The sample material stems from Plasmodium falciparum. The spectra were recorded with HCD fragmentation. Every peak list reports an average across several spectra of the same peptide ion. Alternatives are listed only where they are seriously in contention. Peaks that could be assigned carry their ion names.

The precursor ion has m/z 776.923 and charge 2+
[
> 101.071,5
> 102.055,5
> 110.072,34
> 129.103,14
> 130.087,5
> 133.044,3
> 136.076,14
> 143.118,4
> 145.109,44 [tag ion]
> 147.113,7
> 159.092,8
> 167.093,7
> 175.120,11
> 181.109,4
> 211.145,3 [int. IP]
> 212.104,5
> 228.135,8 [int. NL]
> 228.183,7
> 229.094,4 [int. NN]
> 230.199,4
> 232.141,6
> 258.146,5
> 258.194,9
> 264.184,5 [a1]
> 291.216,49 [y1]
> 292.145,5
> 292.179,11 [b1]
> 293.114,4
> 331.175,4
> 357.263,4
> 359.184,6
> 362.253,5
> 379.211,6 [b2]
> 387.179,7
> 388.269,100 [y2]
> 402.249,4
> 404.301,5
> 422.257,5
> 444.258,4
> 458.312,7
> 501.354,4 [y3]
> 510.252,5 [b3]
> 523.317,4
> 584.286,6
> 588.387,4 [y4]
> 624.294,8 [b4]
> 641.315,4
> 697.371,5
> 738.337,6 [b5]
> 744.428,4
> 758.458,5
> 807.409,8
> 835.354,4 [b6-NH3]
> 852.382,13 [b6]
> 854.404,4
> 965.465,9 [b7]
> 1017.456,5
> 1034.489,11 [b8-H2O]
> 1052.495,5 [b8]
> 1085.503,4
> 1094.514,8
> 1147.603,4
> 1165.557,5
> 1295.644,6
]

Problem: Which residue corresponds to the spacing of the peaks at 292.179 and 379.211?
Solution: The residue mass of serine (S) is 87.032, which matches the gap of 87.032.

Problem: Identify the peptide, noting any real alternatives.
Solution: [iTRAQ4plex]-FSMNNNLSIPK[iTRAQ4plex] 99%

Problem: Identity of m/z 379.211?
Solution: What appears at m/z 379.211 is b2, namely the first 2 residues (FS), charge 1+.

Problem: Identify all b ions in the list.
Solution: b1, b2, b3, b4, b5, b6, b7 and b8.

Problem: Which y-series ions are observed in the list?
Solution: y1, y2, y3 and y4.